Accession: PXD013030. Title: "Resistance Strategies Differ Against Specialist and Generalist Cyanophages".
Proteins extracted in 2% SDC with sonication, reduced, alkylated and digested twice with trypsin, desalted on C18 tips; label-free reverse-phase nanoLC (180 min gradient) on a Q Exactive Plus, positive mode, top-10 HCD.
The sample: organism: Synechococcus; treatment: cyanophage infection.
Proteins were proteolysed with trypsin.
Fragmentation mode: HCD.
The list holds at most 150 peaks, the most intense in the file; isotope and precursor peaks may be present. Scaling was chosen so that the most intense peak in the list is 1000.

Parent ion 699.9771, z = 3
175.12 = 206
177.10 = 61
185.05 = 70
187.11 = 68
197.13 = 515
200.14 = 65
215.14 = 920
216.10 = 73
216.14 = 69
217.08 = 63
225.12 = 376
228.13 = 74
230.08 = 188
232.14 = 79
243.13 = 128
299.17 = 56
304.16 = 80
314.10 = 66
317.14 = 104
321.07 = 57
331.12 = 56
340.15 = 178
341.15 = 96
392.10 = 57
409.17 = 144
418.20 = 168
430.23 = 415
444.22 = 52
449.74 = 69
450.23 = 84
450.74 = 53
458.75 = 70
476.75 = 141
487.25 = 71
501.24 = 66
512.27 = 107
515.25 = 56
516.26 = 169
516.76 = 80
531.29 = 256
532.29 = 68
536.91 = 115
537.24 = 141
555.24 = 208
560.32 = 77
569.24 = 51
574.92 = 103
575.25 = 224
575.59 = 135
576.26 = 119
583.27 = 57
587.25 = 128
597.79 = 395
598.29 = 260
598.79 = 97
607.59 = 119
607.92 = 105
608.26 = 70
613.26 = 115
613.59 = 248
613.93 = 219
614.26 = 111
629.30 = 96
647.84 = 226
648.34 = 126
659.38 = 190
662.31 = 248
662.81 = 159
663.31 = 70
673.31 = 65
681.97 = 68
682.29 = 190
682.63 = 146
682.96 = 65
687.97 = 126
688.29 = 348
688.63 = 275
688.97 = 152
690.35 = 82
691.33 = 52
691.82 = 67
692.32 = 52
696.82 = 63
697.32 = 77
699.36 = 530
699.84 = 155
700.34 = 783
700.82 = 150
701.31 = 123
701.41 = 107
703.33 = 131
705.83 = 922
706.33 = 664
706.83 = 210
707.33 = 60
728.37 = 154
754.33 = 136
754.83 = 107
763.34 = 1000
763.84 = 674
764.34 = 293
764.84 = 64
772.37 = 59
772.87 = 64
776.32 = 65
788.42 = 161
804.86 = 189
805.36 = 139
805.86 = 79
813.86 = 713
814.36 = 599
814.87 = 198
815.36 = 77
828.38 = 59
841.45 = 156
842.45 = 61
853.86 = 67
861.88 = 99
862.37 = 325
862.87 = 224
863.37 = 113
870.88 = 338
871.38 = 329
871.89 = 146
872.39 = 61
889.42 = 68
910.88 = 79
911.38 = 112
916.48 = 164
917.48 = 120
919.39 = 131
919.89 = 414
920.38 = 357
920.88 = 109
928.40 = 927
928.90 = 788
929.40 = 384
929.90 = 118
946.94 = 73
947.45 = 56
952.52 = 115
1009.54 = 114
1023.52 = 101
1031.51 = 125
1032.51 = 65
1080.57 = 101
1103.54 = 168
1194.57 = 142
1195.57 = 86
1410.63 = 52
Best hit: ELDNTDSEYDQEKLNER (confidence 0.99)
Modified residues: none
Bonds covered: 15 of 16
Assignments: 175.12 [y1], 200.14 [LN-CO internal], 215.14 [a2], 216.10 [NT internal], 216.14 [a2 M+1], 217.08 [TD internal], 225.12 [b2-H2O], 228.13 [LN internal], 230.08 [DN internal], 243.13 [b2], 304.16 [y2], 331.12 [DNT internal], 340.15 [b3-H2O], 418.20 [y3], 449.74 [y7-H2O 2+], 450.23 [y7-NH3 2+], 450.74 [y7-NH3 2+ M+1], 458.75 [y7 2+], 516.26 [y8 2+], 516.76 [y8 2+ M+1], 531.29 [y4], 532.29 [y4 M+1], 555.24 [b5-H2O], 597.79 [y9 2+], 598.29 [y9 2+ M+1], 598.79 [y9 2+ M+2], 659.38 [y5], 662.31 [y10 2+], 662.81 [y10 2+ M+1], 663.31 [y10 2+ M+2], 696.82 [y11-H2O 2+], 697.32 [y11-H2O 2+ M+1], 705.83 [y11 2+], 706.33 [y11 2+ M+1], 706.83 [y11 2+ M+2], 707.33 [y11 2+ M+3], 754.33 [y12-H2O 2+], 754.83 [y12-H2O 2+ M+1], 763.34 [y12 2+], 763.84 [y12 2+ M+1], 764.34 [y12 2+ M+2], 764.84 [y12 2+ M+3], 788.42 [y6], 804.86 [y13-H2O 2+], 805.36 [y13-H2O 2+ M+1], 805.86 [y13-H2O 2+ M+2], 813.86 [y13 2+], 814.36 [y13 2+ M+1], 814.87 [y13 2+ M+2], 815.36 [y13 2+ M+3], 861.88 [y14-H2O 2+], 862.37 [y14-NH3 2+], 862.87 [y14-NH3 2+ M+1], 863.37 [y14-NH3 2+ M+2], 870.88 [y14 2+], 871.38 [y14 2+ M+1], 871.89 [y14 2+ M+2], 872.39 [y14 2+ M+3], 916.48 [y7], 917.48 [y7 M+1], 919.39 [y15-H2O 2+], 919.89 [y15-NH3 2+], 920.38 [y15-NH3 2+ M+1], 920.88 [y15-NH3 2+ M+2], 928.40 [y15 2+], 928.90 [y15 2+ M+1], 929.40 [y15 2+ M+2], 929.90 [y15 2+ M+3], 1031.51 [y8], 1032.51 [y8 M+1], 1194.57 [y9], 1195.57 [y9 M+1], 1410.63 [y11]